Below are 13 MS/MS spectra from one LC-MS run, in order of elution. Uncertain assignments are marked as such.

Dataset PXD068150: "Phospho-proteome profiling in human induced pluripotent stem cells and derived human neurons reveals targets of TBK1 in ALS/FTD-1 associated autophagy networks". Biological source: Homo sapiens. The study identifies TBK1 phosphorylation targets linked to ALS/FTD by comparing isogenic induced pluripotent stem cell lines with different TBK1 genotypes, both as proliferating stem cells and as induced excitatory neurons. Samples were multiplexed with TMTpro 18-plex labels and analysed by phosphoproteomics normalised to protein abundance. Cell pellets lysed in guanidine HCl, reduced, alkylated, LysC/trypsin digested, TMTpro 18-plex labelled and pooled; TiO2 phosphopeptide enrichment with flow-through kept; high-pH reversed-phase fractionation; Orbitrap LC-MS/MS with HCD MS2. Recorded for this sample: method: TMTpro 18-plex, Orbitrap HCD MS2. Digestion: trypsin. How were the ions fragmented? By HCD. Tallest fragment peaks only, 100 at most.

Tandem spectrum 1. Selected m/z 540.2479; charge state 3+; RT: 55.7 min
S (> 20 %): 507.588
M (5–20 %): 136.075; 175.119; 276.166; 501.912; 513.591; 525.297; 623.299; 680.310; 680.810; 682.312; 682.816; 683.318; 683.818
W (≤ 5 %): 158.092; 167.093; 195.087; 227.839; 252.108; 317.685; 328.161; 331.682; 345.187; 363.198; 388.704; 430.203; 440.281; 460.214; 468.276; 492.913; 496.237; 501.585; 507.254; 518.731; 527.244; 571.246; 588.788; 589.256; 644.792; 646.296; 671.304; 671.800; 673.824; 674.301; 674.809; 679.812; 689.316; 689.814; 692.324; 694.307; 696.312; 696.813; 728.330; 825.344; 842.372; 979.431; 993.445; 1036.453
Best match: [+304.2071]-YGHNREDS[+79.9663]TR
Assignment confidence: very strong
Cleavages seen: 7 of 9
Taxon: Homo sapiens
Observed mass: 1617.722 Da
Peak annotations: {"136.075": "immonium Y", "158.092": "y1-NH3", "167.093": "int GH-CO", "175.119": "y1", "195.087": "int GH", "252.108": "int HN", "276.166": "y2", "331.682": "b3++", "345.187": "y3-H3PO4", "388.704": "b4++", "430.203": "y7-H3PO4++", "440.281": "a1", "460.214": "y4-H3PO4", "468.276": "b1", "507.588": "prec-H3PO4+++", "525.297": "b2", "527.244": "y9-H3PO4++", "588.788": "b7++", "589.256": "y5-H3PO4", "623.299": "b8-H3PO4++", "673.824": "b9-H3PO4++"}

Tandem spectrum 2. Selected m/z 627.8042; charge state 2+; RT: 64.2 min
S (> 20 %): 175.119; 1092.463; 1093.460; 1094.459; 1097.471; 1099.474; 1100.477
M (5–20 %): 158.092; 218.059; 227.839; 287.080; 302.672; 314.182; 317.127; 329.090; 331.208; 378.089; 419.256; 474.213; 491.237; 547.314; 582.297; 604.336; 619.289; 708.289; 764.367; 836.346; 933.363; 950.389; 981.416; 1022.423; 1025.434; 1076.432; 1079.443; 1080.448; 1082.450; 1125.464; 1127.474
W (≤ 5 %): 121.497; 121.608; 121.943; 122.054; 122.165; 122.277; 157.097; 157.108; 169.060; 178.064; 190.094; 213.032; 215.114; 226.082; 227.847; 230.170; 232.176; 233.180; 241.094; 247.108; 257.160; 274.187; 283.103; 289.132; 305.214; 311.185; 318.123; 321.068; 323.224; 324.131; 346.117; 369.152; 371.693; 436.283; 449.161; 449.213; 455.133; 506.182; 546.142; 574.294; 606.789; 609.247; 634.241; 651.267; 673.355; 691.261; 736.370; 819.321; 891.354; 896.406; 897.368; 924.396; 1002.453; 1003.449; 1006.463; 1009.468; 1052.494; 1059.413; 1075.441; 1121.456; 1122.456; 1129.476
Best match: [+304.2071]-NQGC[+57.0215]C[+57.0215]GVR
Assignment confidence: very strong
Cleavages seen: 7 of 7
Taxon: Homo sapiens
Observed mass: 1253.594 Da
Peak annotations: {"157.108": "y1-H2O", "158.092": "y1-NH3", "175.119": "y1", "257.160": "y2-NH3", "274.187": "y2", "305.214": "tag ion", "314.182": "y3-NH3", "317.127": "int C[+57.0215]GV", "331.208": "y3", "346.117": "int QGC[+57.0215]", "378.089": "int GC[+57.0215]C[+57.0215]", "419.256": "b1", "474.213": "y4-NH3", "491.237": "y4", "547.314": "b2", "604.336": "b3", "619.289": "prec-NH3++", "634.241": "y5-NH3", "651.267": "y5", "691.261": "y6-NH3", "708.289": "y6", "736.370": "a4", "764.367": "b4", "819.321": "y7-NH3", "836.346": "y7", "896.406": "a5", "924.396": "b5", "981.416": "b6"}

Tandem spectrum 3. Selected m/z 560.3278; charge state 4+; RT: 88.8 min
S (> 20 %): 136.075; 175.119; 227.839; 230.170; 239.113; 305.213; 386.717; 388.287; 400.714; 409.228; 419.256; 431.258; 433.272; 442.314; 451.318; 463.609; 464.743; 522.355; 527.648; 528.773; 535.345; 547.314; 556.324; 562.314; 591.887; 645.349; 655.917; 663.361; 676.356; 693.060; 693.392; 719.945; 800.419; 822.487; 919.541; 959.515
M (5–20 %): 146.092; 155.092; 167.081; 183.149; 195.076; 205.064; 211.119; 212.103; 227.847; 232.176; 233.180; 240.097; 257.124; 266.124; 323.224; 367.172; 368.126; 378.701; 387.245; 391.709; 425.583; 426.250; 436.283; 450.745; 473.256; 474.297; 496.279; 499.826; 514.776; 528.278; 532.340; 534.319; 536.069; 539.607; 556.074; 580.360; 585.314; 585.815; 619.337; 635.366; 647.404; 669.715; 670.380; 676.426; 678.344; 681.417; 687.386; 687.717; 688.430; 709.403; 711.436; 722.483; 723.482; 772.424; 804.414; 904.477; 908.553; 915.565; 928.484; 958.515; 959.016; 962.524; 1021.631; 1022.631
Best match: [+304.2071]-QETHQQLADK[+304.2071]K[+304.2071]
Assignment confidence: strong
Cleavages seen: 10 of 10
Taxon: Homo sapiens
Observed mass: 2237.282 Da
Peak annotations: {"305.213": "tag ion", "367.172": "int THQ", "391.709": "b4-H2O++", "400.714": "b4++", "433.272": "b1", "442.314": "y2++", "451.318": "y1", "464.743": "b5++", "499.826": "y3++", "528.773": "b6++", "534.319": "a2", "535.345": "y4++", "556.074": "prec-NH3++++", "556.324": "prec-NH3++++ isotope", "562.314": "b2", "585.314": "b7++", "585.815": "b7++ isotope", "591.887": "y5++", "635.366": "a3", "645.349": "b3-H2O", "647.404": "y6-NH3++", "655.917": "y6++", "663.361": "b3", "678.344": "b9++", "711.436": "y7-NH3++", "719.945": "y7++", "772.424": "a4", "800.419": "b4", "928.484": "b5"}

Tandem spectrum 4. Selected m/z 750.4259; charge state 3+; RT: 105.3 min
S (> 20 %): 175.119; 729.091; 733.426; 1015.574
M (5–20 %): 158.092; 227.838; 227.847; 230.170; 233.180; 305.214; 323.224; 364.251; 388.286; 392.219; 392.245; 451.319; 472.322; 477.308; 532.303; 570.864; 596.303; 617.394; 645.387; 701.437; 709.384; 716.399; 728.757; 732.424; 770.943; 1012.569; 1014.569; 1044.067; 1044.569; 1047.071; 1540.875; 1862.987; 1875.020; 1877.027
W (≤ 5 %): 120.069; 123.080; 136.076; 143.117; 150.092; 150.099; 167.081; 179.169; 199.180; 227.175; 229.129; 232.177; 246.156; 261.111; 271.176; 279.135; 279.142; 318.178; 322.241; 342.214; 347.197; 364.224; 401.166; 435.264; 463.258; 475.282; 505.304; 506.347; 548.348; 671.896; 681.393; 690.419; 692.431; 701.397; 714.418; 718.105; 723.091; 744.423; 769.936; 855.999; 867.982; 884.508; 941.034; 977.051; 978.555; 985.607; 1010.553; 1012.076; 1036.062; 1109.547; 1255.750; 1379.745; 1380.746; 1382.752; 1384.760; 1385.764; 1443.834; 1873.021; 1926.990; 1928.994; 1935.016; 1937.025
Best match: [+304.2071]-SM[+15.9949]GLPTSDEQK[+304.2071]K[+304.2071]
Assignment confidence: very strong
Cleavages seen: 10 of 11
Taxon: Homo sapiens
Observed mass: 2248.256 Da
Peak annotations: {"305.214": "tag ion", "364.251": "a1", "392.245": "b1", "451.319": "y1", "475.282": "b2-CH4SO", "506.347": "y3++", "532.303": "b3-CH4SO", "570.864": "y4++", "596.303": "b3", "645.387": "b4-CH4SO", "671.896": "y6++", "681.393": "a4", "709.384": "b4", "729.091": "prec-CH4SO+++", "744.423": "prec-H2O+++", "770.943": "y8++", "855.999": "y10++", "1109.547": "b8", "1255.750": "y5", "1443.834": "y7", "1540.875": "y8"}

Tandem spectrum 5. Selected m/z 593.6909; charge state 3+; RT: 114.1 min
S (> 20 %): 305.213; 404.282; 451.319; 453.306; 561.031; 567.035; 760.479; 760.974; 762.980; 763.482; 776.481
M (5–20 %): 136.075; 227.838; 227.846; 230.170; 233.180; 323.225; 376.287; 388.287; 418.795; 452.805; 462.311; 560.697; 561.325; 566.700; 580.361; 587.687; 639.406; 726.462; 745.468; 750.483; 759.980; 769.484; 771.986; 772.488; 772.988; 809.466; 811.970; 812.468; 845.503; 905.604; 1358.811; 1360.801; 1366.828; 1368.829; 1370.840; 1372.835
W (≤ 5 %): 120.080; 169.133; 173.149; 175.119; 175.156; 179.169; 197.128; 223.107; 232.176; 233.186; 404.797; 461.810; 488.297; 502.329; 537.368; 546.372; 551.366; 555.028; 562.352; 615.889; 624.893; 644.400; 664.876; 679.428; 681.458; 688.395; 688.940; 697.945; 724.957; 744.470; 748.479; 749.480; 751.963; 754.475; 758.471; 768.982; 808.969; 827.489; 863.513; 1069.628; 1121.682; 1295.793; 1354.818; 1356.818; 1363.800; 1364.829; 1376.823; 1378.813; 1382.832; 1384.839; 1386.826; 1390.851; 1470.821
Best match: [+304.2071]-VK[+304.2071]S[+79.9663]PVEK[+304.2071]
Assignment confidence: very strong
Cleavages seen: 6 of 6
Taxon: Homo sapiens
Observed mass: 1778.051 Da
Peak annotations: {"305.213": "tag ion", "376.287": "a1", "404.282": "b1", "418.795": "b2++", "451.319": "y1", "453.306": "b3-H3PO4++", "551.366": "b5-H3PO4++", "561.031": "prec-H3PO4+++", "562.352": "y2-H2O", "580.361": "y2", "587.687": "prec-H2O+++", "615.889": "b6-H3PO4++", "639.406": "y6-H3PO4++", "664.876": "b6++", "679.428": "y3", "688.395": "y6++", "758.471": "y4-H2O", "776.481": "y4", "845.503": "y5-H3PO4", "905.604": "b3-H3PO4"}

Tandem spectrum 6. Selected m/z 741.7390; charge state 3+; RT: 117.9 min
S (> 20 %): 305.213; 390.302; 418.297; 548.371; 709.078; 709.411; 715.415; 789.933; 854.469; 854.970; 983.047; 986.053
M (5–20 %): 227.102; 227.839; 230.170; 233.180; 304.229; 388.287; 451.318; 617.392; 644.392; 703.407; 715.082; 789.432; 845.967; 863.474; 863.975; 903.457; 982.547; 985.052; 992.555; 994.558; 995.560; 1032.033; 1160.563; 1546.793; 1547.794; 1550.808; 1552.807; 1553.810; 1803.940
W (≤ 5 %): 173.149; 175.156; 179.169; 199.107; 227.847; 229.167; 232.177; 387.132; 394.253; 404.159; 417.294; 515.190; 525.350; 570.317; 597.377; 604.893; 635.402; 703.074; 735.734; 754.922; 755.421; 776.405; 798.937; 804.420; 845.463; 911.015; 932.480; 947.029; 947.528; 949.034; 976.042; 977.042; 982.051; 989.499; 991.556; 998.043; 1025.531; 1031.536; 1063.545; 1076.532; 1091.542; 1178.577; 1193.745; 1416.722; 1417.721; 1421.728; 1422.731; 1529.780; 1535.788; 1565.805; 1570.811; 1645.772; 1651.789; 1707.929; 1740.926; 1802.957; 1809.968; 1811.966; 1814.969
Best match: [+304.2071]-IPEC[+57.0215]QGSK[+304.2071]S[+79.9663]PK[+304.2071]
Assignment confidence: very strong
Cleavages seen: 9 of 10
Taxon: Homo sapiens
Observed mass: 2222.195 Da
Peak annotations: {"305.213": "tag ion", "387.132": "int PEC[+57.0215]", "390.302": "a1", "418.297": "b1", "451.318": "y1", "515.190": "int PEC[+57.0215]Q", "525.350": "y4-H3PO4++", "548.371": "y2", "597.377": "y6-H3PO4++", "617.392": "y3-H3PO4", "644.392": "b3", "709.078": "prec-H3PO4+++", "709.411": "prec-H3PO4+++ isotope", "735.734": "prec-H2O+++", "754.922": "b8++", "755.421": "b8++ isotope", "789.432": "b9-H3PO4++", "789.933": "b9-H3PO4++ isotope", "804.420": "b4", "854.469": "y10-H3PO4++", "854.970": "y10-H3PO4++ isotope", "903.457": "y10++", "932.480": "b5", "989.499": "b6", "1076.532": "b7", "1193.745": "y6-H3PO4", "1707.929": "y10-H3PO4"}

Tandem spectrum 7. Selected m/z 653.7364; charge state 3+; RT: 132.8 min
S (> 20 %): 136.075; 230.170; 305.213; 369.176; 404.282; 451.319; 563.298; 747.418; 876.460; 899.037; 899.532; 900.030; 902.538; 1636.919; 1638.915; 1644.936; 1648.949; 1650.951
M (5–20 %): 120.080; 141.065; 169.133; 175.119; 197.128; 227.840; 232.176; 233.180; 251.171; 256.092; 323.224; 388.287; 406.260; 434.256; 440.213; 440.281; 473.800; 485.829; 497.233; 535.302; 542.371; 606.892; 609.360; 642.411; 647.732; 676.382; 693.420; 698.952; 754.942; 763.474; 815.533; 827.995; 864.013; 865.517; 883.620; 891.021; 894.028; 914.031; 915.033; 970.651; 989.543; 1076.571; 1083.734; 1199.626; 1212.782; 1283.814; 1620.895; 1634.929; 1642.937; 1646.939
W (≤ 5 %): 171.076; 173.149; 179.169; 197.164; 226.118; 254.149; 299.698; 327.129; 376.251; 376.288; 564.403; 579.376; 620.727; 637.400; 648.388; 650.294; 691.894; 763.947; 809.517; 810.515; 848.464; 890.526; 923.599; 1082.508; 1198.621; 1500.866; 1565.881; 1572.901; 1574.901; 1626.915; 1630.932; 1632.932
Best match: [+304.2071]-EELAELSK[+304.2071]K[+304.2071]
Assignment confidence: very strong
Cleavages seen: 8 of 8
Taxon: Homo sapiens
Observed mass: 1958.187 Da
Peak annotations: {"305.213": "tag ion", "406.260": "a1", "434.256": "b1", "451.319": "y1", "485.829": "y3++", "535.302": "a2", "542.371": "y4++", "563.298": "b2", "606.892": "y5++", "642.411": "y6++", "647.732": "prec-H2O+++", "648.388": "a3", "676.382": "b3", "698.952": "y7++", "747.418": "b4", "754.942": "b8++", "763.474": "y8++", "848.464": "a5", "876.460": "b5", "883.620": "y2", "970.651": "y3", "989.543": "b6", "1076.571": "b7", "1083.734": "y4", "1212.782": "y5", "1283.814": "y6"}

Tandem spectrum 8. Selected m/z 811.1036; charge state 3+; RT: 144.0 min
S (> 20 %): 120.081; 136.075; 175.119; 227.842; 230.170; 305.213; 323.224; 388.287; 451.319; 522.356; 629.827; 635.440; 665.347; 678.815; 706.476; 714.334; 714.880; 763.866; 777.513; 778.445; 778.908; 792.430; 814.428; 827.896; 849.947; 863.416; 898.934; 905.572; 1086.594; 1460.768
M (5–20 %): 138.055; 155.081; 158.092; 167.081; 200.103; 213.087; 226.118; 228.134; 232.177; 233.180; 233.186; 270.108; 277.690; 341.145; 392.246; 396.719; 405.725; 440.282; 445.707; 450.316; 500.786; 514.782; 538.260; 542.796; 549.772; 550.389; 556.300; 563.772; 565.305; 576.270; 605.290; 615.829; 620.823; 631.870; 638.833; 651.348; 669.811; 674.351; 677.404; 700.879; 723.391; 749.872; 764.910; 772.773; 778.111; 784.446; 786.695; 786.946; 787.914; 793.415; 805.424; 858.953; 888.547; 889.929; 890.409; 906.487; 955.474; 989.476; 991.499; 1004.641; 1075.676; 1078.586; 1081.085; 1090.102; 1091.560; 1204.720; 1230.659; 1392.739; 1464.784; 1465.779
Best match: [+304.2071]-FRS[+79.9663]DVHTEAVQAALAK[+304.2071]
Assignment confidence: very strong
Cleavages seen: 12 of 15
Taxon: Homo sapiens
Observed mass: 2430.289 Da
Peak annotations: {"120.081": "immonium F", "200.103": "int QA", "228.134": "int VQ", "305.213": "tag ion", "396.719": "b4-H3PO4++", "445.707": "b4++", "451.319": "y1", "514.782": "b6-H3PO4++", "522.356": "y2", "563.772": "b6++", "565.305": "b7-H3PO4++", "605.290": "b7-H2O++", "629.827": "b8-H3PO4++", "635.440": "y3", "665.347": "b9-H3PO4++", "669.811": "b8-H2O++", "677.404": "b3-H3PO4", "678.815": "b8++", "706.476": "y4", "714.334": "b9++", "714.880": "b10-H3PO4++", "763.866": "b10++", "777.513": "y5", "778.445": "prec-H3PO4+++", "778.908": "b11-H3PO4++", "792.430": "b4-H3PO4", "805.424": "prec-NH3+++", "814.428": "b12-H3PO4++", "827.896": "b11++", "849.947": "b13-H3PO4++", "863.416": "b12++", "888.547": "y6-NH3", "889.929": "b13-H2O++", "890.409": "b4", "898.934": "b13++", "905.572": "y6", "906.487": "b14-H3PO4++", "955.474": "b14++", "989.476": "b5", "1004.641": "y7", "1075.676": "y8", "1204.720": "y9"}

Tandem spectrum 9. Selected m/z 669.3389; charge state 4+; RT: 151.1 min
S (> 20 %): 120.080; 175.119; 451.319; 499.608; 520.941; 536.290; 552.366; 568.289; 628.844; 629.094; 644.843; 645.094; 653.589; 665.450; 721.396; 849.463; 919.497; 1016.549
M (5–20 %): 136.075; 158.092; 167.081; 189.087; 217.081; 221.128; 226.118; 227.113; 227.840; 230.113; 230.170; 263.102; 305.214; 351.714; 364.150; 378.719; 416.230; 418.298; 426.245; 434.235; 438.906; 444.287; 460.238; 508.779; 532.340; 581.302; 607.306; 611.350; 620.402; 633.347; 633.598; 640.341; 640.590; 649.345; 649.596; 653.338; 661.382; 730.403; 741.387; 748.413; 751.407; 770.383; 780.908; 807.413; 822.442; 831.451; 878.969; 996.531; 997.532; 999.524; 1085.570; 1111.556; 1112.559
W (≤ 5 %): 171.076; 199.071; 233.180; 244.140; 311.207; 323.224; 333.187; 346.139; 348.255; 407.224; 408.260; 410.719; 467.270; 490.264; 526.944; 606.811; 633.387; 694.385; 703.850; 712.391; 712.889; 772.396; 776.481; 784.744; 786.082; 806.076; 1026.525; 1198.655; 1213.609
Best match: [+304.2071]-RPM[+15.9949]DSLDSRLS[+79.9663]PPAGLFTSAR
Assignment confidence: strong
Not ruled out: [+304.2071]-RPM[+15.9949]DSLDS[+79.9663]RLSPPAGLFTSAR (very weak)
Cleavages seen: 12 of 20
Taxon: Homo sapiens
Observed mass: 2673.326 Da
Peak annotations, assuming the first: {"120.080": "immonium F", "158.092": "y1-NH3", "175.119": "y1", "226.118": "int PAG", "305.214": "tag ion", "333.187": "y3", "410.719": "b4++", "434.235": "y4", "460.238": "b9+++", "508.779": "y10++", "568.289": "b7++", "581.302": "y5", "644.843": "prec-H3PO4++++", "645.094": "prec-H3PO4++++ isotope", "653.338": "prec-CH4SO++++", "653.589": "prec-CH4SO++++ isotope", "694.385": "y6", "721.396": "y14-H3PO4++", "751.407": "y7", "770.383": "y14++", "780.908": "b11-H3PO4++", "822.442": "y8", "878.969": "y17-H3PO4++", "919.497": "y9", "999.524": "y10-NH3", "1016.549": "y10", "1085.570": "y11-H3PO4", "1198.655": "y12-H3PO4"}
Probable co-eluting peptide: [+304.2071]-LNESTFDTQITK[+304.2071]/3 at m/z 669.04, with y1 451.319, b2 532.340, y2 552.366, b3 661.382, y3 665.450, b4 748.413, b5 849.463, b6 996.531, b7 1111.556

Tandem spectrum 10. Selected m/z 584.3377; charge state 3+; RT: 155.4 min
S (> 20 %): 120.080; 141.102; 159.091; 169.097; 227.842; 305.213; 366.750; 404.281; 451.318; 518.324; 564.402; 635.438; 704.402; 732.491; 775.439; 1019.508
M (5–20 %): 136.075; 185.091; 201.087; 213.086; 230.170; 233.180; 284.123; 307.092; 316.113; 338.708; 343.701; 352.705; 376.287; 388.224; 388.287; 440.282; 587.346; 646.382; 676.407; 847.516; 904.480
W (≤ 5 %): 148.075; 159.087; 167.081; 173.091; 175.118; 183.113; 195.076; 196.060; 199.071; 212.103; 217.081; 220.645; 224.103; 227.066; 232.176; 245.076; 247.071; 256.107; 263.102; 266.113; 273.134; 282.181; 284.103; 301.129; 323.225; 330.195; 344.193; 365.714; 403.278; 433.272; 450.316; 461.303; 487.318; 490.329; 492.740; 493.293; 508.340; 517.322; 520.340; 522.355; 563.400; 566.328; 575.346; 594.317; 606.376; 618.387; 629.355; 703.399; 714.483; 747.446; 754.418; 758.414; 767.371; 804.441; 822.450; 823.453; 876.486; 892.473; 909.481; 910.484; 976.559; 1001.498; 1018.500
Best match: [+304.2071]-VNWAEDPALK[+304.2071]
Assignment confidence: very strong
Cleavages seen: 9 of 9
Taxon: Homo sapiens
Observed mass: 1749.991 Da
Peak annotations: {"141.102": "int PA-CO", "159.091": "immonium W", "169.097": "int PA", "173.091": "int AE-CO", "185.091": "int DP-CO", "201.087": "int AE", "213.086": "int DP", "217.081": "int ED-CO", "227.066": "int ED-H2O", "245.076": "int ED", "273.134": "int NW-CO", "282.181": "int PAL", "284.123": "int DPA", "301.129": "int NW", "305.213": "tag ion", "316.113": "int AED", "366.750": "y4++", "376.287": "a1", "404.281": "b1", "451.318": "y1", "490.329": "a2", "518.324": "b2", "564.402": "y2", "635.438": "y3", "676.407": "a3", "704.402": "b3", "714.483": "y4-H2O", "732.491": "y4", "747.446": "a4", "758.414": "b4-NH3", "775.439": "b4", "847.516": "y5", "876.486": "a5", "904.480": "b5", "976.559": "y6", "1001.498": "b6-H2O", "1019.508": "b6"}

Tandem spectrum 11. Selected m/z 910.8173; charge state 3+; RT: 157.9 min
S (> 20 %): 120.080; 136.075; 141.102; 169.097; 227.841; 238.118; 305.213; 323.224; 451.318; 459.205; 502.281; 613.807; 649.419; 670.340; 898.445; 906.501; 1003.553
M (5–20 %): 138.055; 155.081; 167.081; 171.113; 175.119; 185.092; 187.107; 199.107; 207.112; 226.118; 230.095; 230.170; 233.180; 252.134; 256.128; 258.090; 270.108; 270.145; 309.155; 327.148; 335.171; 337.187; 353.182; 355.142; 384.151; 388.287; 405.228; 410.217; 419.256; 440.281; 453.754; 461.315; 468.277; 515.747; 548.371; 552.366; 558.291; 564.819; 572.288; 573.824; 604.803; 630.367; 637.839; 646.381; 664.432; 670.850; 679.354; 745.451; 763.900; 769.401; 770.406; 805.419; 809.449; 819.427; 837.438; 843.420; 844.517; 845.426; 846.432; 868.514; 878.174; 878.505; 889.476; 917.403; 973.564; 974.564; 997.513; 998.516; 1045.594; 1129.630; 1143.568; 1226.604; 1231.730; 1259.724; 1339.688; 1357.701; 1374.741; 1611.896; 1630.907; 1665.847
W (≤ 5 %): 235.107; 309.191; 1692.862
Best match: [+304.2071]-RSS[+79.9663]SDLITLPATTPPC[+57.0215]PTK[+304.2071]
Assignment confidence: weak
Not ruled out: [+304.2071]-RS[+79.9663]SSDLITLPATTPPC[+57.0215]PTK[+304.2071] (very weak); [+304.2071]-RSSS[+79.9663]DLITLPATTPPC[+57.0215]PTK[+304.2071] (very weak)
Taxon: Homo sapiens
Observed mass: 2729.430 Da
Peak annotations, assuming the first: {"141.102": "int PA-CO", "169.097": "int PA", "171.113": "int TP-CO", "199.107": "int TP", "230.095": "int PC[+57.0215]-CO", "252.134": "int PAT-H2O", "258.090": "int PC[+57.0215]", "270.145": "int PAT", "305.213": "tag ion", "309.191": "b3-H3PO4++", "355.142": "int PPC[+57.0215]", "405.228": "y4++", "410.217": "b5-H3PO4++", "451.318": "y1", "453.754": "y5++", "459.205": "b5++", "461.315": "b1", "502.281": "y6++", "515.747": "b6++", "552.366": "y2", "572.288": "b7++", "573.824": "b8-H3PO4++", "613.807": "b8-H2O++", "630.367": "b9-H3PO4++", "649.419": "y3", "679.354": "b9++", "809.449": "y4", "819.427": "b5-H3PO4", "889.476": "y5-NH3", "906.501": "y5", "917.403": "b5", "1003.553": "y6", "1045.594": "b7-H3PO4", "1143.568": "b7", "1226.604": "b8-H2O", "1259.724": "b9-H3PO4", "1339.688": "b9-H2O", "1357.701": "b9"}

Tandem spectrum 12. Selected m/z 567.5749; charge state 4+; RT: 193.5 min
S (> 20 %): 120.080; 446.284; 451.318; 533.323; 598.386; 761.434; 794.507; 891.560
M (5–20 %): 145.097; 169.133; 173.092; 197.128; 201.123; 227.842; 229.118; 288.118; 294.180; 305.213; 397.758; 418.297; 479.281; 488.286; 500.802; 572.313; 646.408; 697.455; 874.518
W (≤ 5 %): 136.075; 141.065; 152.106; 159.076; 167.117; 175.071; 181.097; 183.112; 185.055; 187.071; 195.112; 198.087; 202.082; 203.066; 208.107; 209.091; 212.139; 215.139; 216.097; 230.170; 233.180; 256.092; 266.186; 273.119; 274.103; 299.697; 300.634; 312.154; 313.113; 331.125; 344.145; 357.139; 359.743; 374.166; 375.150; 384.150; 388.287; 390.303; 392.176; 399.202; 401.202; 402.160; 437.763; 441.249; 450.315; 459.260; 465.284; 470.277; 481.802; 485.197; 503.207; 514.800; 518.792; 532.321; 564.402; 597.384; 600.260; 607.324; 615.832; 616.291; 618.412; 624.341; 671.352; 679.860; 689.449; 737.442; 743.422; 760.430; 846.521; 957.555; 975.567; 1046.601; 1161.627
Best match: [+304.2071]-LDLDLTADSQPPVFK[+304.2071]
Assignment confidence: very strong
Cleavages seen: 13 of 14
Taxon: Homo sapiens
Observed mass: 2266.270 Da
Peak annotations: {"120.080": "immonium F", "145.097": "int TA-CO", "159.076": "int AD-CO", "167.117": "int PP-CO", "169.133": "int PV-CO", "173.092": "int TA", "175.071": "int DS-CO", "185.055": "int DS-H2O", "187.071": "int AD", "195.112": "int PP", "197.128": "int PV", "198.087": "int SQ-H2O", "201.123": "int DL-CO", "203.066": "int DS", "215.139": "int LT", "216.097": "int SQ", "229.118": "int DL", "256.092": "int ADS-H2O", "274.103": "int ADS", "288.118": "int TAD", "294.180": "int PPV", "299.697": "y2++", "305.213": "tag ion", "313.113": "int DSQ-H2O", "331.125": "int DSQ", "344.145": "int DLD", "375.150": "int TADS", "390.303": "a1", "397.758": "y4++", "401.202": "int DLTA", "402.160": "int ADSQ", "418.297": "b1", "441.249": "int PPVF", "446.284": "y5++", "451.318": "y1", "533.323": "b2", "598.386": "y2", "618.412": "a3", "646.408": "b3", "697.455": "y3", "743.422": "b4-H2O", "761.434": "b4", "794.507": "y4", "846.521": "a5", "874.518": "b5", "891.560": "y5", "957.555": "b6-H2O", "975.567": "b6", "1046.601": "b7", "1161.627": "b8"}

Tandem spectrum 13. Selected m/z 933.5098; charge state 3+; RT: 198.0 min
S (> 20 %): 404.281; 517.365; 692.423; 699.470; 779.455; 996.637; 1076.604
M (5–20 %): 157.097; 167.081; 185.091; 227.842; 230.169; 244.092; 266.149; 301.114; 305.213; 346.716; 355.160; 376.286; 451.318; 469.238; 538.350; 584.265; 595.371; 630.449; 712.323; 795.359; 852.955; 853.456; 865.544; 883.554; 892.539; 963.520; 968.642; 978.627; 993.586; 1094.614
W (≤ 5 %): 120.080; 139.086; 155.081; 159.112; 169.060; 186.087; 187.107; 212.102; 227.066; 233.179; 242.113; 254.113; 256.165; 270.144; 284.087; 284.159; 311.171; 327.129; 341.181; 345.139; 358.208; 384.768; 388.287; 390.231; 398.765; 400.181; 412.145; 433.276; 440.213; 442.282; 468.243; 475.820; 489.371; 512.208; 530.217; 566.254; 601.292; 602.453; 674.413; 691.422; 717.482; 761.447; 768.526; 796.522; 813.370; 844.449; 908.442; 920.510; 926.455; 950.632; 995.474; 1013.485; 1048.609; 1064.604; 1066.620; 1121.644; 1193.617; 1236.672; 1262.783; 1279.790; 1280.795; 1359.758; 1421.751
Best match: [+304.2071]-VLLS[+79.9663]PSIPSVGQDQTLSPGSK[+304.2071]
Assignment confidence: very strong
Cleavages seen: 14 of 20
Taxon: Homo sapiens
Observed mass: 2797.508 Da
Peak annotations: {"155.081": "int PG", "157.097": "int VG", "159.112": "int SV-CO", "167.081": "int PS-H2O", "185.091": "int PS", "186.087": "int GQ", "187.107": "int SV", "242.113": "int SPG", "244.092": "int QD", "266.149": "int PSV-H2O", "284.159": "int PSV", "301.114": "int GQD", "305.213": "tag ion", "327.129": "int DQT-H2O", "341.181": "int PSVG", "345.139": "int DQT", "346.716": "y4++", "376.286": "a1", "390.231": "y5++", "400.181": "int VGQD", "404.281": "b1", "451.318": "y1", "469.238": "int PSVGQ", "489.371": "a2", "517.365": "b2", "538.350": "y2", "584.265": "int PSVGQD", "595.371": "y3", "602.453": "a3", "630.449": "b3", "674.413": "y4-H2O", "692.423": "y4", "699.470": "b4-H3PO4", "761.447": "y5-H2O", "779.455": "y5", "796.522": "b5-H3PO4", "844.449": "y14-NH3++", "852.955": "y14++", "853.456": "y14++ isotope", "883.554": "b6-H3PO4", "892.539": "y6", "963.520": "b6-H2O", "993.586": "y7", "996.637": "b7-H3PO4", "1066.620": "a7", "1076.604": "b7-H2O", "1094.614": "b7", "1121.644": "y8", "1236.672": "y9", "1279.790": "b10-H3PO4", "1280.795": "b10-H3PO4 isotope", "1359.758": "b10-H2O", "1421.751": "y11"}